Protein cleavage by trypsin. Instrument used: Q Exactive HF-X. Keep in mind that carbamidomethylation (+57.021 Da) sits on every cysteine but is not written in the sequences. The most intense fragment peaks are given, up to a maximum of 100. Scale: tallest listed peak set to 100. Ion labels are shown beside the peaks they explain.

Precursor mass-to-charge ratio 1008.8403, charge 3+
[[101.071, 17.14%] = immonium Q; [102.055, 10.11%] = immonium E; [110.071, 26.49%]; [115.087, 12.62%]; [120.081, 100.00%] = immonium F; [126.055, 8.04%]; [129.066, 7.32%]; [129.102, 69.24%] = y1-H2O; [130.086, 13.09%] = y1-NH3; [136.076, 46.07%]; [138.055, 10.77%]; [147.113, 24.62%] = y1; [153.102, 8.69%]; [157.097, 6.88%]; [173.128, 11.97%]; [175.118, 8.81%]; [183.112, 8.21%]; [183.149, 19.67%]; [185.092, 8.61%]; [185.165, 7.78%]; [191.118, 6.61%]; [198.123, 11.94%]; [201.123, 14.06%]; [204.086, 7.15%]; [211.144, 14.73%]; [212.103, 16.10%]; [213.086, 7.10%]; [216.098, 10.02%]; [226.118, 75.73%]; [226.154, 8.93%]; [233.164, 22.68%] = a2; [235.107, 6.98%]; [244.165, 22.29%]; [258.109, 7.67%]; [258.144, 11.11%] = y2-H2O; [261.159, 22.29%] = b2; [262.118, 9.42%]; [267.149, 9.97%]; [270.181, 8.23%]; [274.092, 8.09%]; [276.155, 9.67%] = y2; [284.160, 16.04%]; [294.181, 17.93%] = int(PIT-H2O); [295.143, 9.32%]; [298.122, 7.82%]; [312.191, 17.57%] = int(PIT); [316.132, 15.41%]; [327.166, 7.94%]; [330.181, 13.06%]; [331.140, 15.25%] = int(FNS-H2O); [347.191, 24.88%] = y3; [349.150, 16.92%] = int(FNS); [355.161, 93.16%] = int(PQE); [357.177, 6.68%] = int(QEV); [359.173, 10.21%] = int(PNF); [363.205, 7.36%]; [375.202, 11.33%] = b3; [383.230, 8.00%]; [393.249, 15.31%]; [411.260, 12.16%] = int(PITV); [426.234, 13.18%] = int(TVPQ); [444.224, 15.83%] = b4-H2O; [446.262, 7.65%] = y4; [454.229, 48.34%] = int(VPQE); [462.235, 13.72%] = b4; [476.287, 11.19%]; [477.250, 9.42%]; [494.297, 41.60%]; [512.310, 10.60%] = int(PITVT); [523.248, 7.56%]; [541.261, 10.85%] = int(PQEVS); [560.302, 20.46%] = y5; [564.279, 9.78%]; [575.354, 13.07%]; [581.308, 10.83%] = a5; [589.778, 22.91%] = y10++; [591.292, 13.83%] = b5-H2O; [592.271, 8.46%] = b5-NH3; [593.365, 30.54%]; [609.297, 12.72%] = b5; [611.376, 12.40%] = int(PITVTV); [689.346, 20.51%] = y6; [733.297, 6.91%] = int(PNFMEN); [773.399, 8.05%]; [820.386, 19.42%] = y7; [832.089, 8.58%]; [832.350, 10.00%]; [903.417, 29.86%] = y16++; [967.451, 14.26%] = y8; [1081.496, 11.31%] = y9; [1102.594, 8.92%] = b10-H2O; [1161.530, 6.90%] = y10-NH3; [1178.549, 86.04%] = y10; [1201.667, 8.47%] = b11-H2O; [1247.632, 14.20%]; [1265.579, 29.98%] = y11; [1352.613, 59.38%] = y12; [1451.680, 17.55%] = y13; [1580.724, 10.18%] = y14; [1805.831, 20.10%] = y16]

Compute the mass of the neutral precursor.
3023.499 Da, where the mass equals 3 times (m/z − 1.00728).

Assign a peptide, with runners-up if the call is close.
LFNSFPITVTVPQEVSSPNFMENVAEK
Chance of being right: 99%

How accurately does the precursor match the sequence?
From the calculated m/z, 1008.8390, an error of +1.3 ppm follows.